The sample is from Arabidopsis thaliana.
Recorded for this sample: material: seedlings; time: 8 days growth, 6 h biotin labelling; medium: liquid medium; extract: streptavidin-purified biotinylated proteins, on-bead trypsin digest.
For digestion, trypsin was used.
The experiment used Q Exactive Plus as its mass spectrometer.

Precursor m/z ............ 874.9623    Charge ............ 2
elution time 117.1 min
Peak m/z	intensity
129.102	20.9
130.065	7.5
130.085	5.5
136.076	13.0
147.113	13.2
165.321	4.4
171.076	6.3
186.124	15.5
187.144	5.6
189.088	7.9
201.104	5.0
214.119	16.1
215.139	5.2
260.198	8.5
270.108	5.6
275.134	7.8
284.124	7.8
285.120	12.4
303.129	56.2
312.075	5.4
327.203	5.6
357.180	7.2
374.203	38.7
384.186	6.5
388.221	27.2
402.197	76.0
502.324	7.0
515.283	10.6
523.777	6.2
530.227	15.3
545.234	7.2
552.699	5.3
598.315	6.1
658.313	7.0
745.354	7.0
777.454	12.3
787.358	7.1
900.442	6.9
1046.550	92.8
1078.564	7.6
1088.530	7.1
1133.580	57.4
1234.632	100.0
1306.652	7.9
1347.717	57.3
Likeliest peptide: STNVITSPGDFQLELK
ID confidence: 90%
Modified residues: none
Formula: C77H125N19O27
Calculated mass: 1747.8992 Da
Matched intensity: 82%
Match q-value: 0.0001
Order not shown by the fragments: S1-T2, P8-D10, F11-Q12, L13-E14
Assigned peaks: 147.113: y1, 260.198: y2, 502.324: y4, 777.454: y6, 1046.550: y9, 523.777: y9^2+, 1133.580: y10, 1234.632: y11, 1347.717: y12, 189.088: b2, 303.129: b3, 402.197: b4, 515.283: b5, 129.102: y1-18, 130.085: y1-17, 171.076: b2-18, 285.120: b3-18, 384.186: b4-18, 598.315: b6-18, 275.134: a3, 374.203: a4, 186.124: internal NV-28, 187.144: internal IT-28, 214.119: internal NV, 215.139: internal IT, 270.108: internal PGD, 327.203: internal NVI, 545.234: internal PGDFQ